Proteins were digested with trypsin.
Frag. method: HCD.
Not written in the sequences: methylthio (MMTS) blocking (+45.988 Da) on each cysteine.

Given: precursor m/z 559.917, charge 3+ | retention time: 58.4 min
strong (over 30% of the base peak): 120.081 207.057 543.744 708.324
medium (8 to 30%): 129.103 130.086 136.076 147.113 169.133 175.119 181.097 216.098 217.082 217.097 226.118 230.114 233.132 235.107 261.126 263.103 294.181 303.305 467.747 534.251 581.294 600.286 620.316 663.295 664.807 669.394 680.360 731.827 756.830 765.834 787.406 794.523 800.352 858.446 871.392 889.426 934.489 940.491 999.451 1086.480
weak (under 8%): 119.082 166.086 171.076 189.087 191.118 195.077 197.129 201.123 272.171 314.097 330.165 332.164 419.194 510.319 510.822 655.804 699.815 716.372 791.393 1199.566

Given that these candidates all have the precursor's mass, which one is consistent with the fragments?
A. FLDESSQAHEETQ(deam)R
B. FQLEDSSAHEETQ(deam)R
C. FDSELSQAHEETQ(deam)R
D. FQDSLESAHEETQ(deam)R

C; FDSELSQAHEETQ(deam)R. Totals of matched b and y ions: 9 for A, 6 for B, 14 for C and 6 for D.

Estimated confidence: 95%
Fragment matches:
120.081: immonium F
708.324: y12++
543.744: y9++
235.107: a2
800.352: y6
263.103: b2
600.286: y10++
871.392: y7
217.082: internal SE
1086.480: y9
663.295: y5
765.834: y13++
175.119: y1
216.098: internal SQ
999.451: y8
534.251: y4
756.830: y13-H2O++
664.807: y11++
189.087: internal SE-CO
201.123: internal LS
699.815: y12-NH3++
655.804: y11-H2O++
1199.566: y10
330.165: internal SEL